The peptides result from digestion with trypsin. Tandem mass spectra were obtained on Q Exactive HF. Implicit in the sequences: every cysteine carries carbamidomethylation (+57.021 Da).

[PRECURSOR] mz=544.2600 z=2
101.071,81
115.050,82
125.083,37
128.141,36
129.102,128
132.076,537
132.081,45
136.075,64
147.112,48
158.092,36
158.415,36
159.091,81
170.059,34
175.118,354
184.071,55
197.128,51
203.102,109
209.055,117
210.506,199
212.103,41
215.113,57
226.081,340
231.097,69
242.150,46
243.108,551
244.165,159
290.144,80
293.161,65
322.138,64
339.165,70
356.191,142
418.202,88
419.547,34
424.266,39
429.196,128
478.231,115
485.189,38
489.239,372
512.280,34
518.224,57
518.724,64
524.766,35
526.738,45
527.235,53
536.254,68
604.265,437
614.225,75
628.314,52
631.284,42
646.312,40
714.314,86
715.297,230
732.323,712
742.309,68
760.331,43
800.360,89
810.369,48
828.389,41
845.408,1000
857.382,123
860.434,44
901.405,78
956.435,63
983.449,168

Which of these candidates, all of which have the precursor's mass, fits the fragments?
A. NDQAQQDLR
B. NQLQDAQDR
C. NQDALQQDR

Pick B, NQLQDAQDR. Matching the b and y ions to the spectrum gives 1 for A, 9 for B and 5 for C.

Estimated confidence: high
Interpreted peaks: y7 (845.408); y6 (732.323); b2 (243.108); y5 (604.265); y4 (489.239); y1 (175.118); b2-NH3 (226.081); y6-NH3 (715.297); b3 (356.191); y8-H2O²⁺ (478.231); y3 (418.202); y6-H2O (714.314); imm. Q (101.071); y2 (290.144); b3-NH3 (339.165); y8-NH3 (956.435); a2 (215.113); int(QL) (242.150); y1-NH3 (158.092)